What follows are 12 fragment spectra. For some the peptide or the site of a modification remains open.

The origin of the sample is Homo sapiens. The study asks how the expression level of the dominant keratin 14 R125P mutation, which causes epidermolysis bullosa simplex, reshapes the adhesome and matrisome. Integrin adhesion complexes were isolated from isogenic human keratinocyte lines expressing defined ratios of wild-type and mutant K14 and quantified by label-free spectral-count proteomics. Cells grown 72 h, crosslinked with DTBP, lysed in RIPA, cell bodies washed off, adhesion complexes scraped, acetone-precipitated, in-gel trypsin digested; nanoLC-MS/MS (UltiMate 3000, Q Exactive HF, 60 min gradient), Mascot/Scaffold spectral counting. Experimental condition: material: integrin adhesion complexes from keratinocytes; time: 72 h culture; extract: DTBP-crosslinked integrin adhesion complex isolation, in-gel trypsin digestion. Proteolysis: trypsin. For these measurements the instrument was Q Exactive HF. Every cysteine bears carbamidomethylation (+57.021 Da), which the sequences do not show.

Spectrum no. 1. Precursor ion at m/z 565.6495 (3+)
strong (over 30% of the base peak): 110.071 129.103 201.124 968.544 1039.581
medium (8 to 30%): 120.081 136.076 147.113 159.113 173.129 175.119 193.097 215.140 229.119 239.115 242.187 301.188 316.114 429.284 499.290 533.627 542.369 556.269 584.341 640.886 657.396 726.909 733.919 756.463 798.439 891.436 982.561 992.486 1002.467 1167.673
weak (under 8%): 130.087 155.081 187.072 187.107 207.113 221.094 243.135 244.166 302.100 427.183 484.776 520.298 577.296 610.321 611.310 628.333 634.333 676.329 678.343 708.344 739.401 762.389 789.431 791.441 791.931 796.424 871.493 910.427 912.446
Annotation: none made
Best match: unknown
Neutral mass: 1693.927 Da

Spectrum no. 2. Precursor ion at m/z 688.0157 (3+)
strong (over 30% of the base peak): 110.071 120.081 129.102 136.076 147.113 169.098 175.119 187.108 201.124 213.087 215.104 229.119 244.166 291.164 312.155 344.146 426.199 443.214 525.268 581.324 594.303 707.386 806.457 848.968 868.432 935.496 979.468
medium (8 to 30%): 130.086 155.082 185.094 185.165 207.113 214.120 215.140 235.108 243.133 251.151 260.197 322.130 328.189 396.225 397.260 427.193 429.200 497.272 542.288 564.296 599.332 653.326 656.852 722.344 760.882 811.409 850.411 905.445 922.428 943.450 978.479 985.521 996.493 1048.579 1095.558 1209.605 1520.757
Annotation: immonium H = 110.071; y1-18 = 129.102; y1-17 = 130.086; y1 = 147.113; a2 = 187.108; b2 = 215.104; y2 = 260.197; int(DVP) = 312.155; b3 = 328.189; int(DID) = 344.146; y3 = 397.260; int(PDVN) = 426.199; b4 = 443.214; int(PDVNV) = 525.268; b5 = 542.288; y4-18 = 581.324; y4 = 599.332; int(PDVNVQ) = 653.326; y13(2+) = 760.882; y6 = 811.409; y7 = 868.432; y8-18 = 978.479; y8-17 = 979.468; y8 = 996.493; y9 = 1095.558; y10 = 1209.605; y13 = 1520.757
Best match: VDIDVPDVNVQGPDW(+15.99)HLK, probability 0.75
Neutral mass: 2061.025 Da

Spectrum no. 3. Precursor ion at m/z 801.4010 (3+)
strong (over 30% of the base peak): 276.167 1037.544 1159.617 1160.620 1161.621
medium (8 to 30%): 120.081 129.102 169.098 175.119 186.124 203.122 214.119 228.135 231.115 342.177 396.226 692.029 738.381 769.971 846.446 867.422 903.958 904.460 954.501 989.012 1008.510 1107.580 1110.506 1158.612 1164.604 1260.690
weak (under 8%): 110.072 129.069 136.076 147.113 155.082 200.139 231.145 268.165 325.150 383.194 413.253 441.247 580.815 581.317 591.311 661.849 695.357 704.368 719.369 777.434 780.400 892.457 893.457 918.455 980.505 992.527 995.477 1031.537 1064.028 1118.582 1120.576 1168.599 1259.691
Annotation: immonium F = 120.081; y1 = 175.119; a2 = 200.139; b2 = 228.135; y2 = 276.167; y5 = 591.311; b13-18(2+) = 695.357; b13(2+) = 704.368; y6 = 738.381; b7 = 780.400; y7 = 867.422; y8 = 995.477; b9 = 1008.510; b19(2+) = 1064.028; b10 = 1107.580; y9 = 1110.506; b11 = 1164.604
Best match: LNGLEN(-17.03)RVEVGKDQEFTVDTR, probability 0.65
Neutral mass: 2401.181 Da

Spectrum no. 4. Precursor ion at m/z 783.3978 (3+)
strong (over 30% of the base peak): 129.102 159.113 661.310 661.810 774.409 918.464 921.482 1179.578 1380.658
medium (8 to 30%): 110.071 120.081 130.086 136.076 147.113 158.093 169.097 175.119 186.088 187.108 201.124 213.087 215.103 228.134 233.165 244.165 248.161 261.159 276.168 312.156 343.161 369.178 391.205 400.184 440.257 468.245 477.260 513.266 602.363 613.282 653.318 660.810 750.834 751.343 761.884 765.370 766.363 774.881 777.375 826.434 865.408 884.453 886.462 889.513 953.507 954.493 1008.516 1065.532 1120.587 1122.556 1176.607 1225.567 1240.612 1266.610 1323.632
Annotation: immonium H = 110.071; y1-18 = 129.102; y1-17 = 130.086; y1 = 147.113; a2 = 187.108; b2 = 215.103; y2 = 244.165; y3 = 391.205; b5 = 513.266; y16-64(2+) = 886.462; y16(2+) = 918.464; y7-17 = 954.493; y10 = 1240.612
Best match: VDINAPDVGVQGPDW(+15.99)HLKM(+15.99)PK, probability 0.30
Neutral mass: 2347.172 Da

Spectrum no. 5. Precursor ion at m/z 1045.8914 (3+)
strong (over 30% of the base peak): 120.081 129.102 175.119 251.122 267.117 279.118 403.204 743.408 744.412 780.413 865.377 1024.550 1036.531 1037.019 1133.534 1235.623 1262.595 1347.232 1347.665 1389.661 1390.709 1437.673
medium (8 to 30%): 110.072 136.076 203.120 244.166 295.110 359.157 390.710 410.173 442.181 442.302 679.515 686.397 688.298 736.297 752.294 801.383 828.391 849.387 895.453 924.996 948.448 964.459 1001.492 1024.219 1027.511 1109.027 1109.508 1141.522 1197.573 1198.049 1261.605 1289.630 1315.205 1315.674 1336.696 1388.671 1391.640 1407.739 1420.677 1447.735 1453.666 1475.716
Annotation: immonium H = 110.072; y1-18 = 129.102; y6(2+) = 390.710; b4 = 442.302; y6 = 780.413; y7 = 895.453; prec-64(3+) = 1024.219; prec-64(3+) iso1 = 1024.550; y24-18(2+) = 1289.630; y12 = 1336.696; y26(2+) = 1390.709; y13 = 1407.739
Best match: KLISPESTVM(+15.99)LLEAQAATGGIIDPHRNEK selected as M+1, probability 0.60
Neutral mass: 3134.652 Da (M+1 peak)

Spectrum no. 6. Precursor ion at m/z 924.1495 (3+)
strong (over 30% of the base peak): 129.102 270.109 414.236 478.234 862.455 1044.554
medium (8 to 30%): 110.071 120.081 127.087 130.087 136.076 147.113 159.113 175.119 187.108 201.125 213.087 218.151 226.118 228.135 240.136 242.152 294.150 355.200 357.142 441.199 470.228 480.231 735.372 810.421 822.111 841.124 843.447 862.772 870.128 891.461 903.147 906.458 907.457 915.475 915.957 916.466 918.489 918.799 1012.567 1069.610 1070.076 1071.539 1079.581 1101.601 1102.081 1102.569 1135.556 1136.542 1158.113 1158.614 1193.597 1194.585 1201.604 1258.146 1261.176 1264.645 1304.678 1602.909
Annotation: y1-18 = 129.102; y1-17 = 130.087; y1 = 147.113; a2 = 159.113; b2 = 187.108; b3-18 = 226.118; y2 = 294.150; y4-64 = 414.236; y4 = 478.234; y7 = 735.372; b21-18(2+) = 1044.554; y11-64 = 1071.539
Best match: VSGPDLDLNLKGPSLKGDLDASVPSM(+15.99)K selected as M+1, probability 0.25 or VSGPDLDLN(+0.98)LKGPSLKGDLDASVPSM(+15.99)K, probability 0.25
Neutral mass: 2769.427 Da (M+1 peak)

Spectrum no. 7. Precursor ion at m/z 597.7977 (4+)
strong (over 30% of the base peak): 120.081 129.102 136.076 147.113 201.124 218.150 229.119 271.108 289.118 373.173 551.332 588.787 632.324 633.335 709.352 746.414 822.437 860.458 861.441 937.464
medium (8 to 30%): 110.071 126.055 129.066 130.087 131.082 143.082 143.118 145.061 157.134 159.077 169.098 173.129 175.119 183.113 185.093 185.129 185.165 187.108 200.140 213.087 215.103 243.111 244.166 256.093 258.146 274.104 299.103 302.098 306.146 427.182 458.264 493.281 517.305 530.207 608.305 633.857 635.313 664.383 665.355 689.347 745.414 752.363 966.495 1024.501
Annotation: none made
Best match: not identified
Neutral mass: 2387.162 Da

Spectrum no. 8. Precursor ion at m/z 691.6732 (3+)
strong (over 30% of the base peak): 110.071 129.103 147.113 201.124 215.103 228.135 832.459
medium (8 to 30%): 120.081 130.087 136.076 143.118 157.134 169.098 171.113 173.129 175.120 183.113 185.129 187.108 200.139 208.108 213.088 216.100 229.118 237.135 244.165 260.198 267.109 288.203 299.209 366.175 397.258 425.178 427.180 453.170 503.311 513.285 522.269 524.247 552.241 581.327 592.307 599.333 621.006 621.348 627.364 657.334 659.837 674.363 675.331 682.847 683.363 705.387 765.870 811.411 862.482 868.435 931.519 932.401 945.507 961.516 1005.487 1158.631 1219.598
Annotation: immonium H = 110.071; y1-18 = 129.103; y1-17 = 130.087; y1 = 147.113; a2 = 187.108; b2 = 215.103; y2 = 260.198; y3 = 397.258; int(PDVD) = 427.180; y4 = 599.333; y11(2+) = 659.837; y13(2+) = 765.870; y6 = 811.411; y7 = 868.435; y8 = 1005.487; y10 = 1219.598
Best match: VDINTPDVDVHGPDW(+15.99)HLK, probability 0.90
Mass error: +0.7 ppm | Backbone bonds with an ion: 11 of 17 | Neutral mass: 2071.998 Da | Stretches of unproven order: V1-D2, I3-T5, P6-D7, D9-V10, P13-D14

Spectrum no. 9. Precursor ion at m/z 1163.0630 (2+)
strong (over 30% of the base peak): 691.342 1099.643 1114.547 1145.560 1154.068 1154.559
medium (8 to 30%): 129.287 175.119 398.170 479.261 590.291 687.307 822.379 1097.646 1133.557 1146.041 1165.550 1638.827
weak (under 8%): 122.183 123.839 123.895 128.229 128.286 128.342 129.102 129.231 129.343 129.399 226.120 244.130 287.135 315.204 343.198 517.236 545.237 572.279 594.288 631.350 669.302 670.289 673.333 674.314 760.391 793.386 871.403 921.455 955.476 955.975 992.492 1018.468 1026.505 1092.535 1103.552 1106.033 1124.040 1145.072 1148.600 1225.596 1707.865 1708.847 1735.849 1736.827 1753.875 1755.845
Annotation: y1 = 175.119; b3 = 287.135; b4-18 = 398.170; b5 = 572.279; y5 = 631.350; b6-18 = 669.302; b6-17 = 670.289; b6 = 687.307; y6 = 760.391; y17(2+) = 955.476; y17(2+) iso1 = 955.975; y8 = 1026.505; prec-18(2+) = 1154.068; prec-17(2+) = 1154.559; y11 = 1225.596; y15 = 1638.827; y16-18 = 1735.849; y16-17 = 1736.827; y16 = 1753.875
Best match: QSAERN(+0.98)SNLVGAAHEELQQSR, probability 0.90
Mass error: +0.4 ppm | Backbone bonds with an ion: 9 of 20 | Neutral mass: 2324.111 Da | Stretches of unproven order: Q1-A3, S7-V10, G11-A13, H14-E15, L17-S20

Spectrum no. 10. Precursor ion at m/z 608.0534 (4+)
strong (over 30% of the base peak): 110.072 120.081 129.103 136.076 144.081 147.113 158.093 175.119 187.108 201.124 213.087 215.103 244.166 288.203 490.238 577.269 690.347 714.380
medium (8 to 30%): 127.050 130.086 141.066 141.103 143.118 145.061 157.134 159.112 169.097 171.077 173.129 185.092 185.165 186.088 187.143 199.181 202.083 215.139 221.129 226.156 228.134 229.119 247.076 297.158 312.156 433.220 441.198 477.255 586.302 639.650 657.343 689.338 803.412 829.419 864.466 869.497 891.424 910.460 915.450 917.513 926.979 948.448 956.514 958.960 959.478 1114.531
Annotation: immonium H = 110.072; y1-18 = 129.103; y1-17 = 130.086; y1 = 147.113; a2 = 187.108; b2 = 215.103; y2-18 = 226.156; y2 = 244.166; y16(3+) = 639.650; y11-64(2+) = 657.343; y11(2+) = 689.338
Best match: VDINAPDVEVHGPDW(+15.99)HLKM(+15.99)PK, probability 0.25
Neutral mass: 2428.184 Da

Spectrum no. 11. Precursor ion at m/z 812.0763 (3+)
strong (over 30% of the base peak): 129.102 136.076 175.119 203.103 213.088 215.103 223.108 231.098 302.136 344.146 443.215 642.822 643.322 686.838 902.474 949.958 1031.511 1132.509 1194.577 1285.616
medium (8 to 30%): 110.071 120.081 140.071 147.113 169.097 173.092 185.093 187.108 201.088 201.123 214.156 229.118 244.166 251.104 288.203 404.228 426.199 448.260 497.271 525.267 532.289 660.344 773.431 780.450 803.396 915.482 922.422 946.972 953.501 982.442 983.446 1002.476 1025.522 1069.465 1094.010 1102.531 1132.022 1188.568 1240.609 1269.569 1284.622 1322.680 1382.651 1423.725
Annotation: immonium H = 110.071; y1-18 = 129.102; y1 = 147.113; a2 = 187.108; b2 = 215.103; y2 = 244.166; b4 = 443.215; y16(2+) = 946.972; b17-17(2+) = 949.958; y10 = 1240.609
Best match: VDIDVPDVNVQGPDW(+15.99)HLKM(+15.99)PK, probability 0.30
Neutral mass: 2433.207 Da

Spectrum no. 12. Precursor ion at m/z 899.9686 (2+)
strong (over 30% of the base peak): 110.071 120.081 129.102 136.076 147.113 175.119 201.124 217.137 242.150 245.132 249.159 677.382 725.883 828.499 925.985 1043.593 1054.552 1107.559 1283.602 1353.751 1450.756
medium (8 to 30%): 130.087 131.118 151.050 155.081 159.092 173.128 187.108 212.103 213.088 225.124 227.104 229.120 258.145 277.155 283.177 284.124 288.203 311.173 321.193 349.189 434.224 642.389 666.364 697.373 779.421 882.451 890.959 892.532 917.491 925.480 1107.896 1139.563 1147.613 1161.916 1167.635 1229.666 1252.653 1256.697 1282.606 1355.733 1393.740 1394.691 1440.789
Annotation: none made
Best match: unidentified
Neutral mass: 1797.923 Da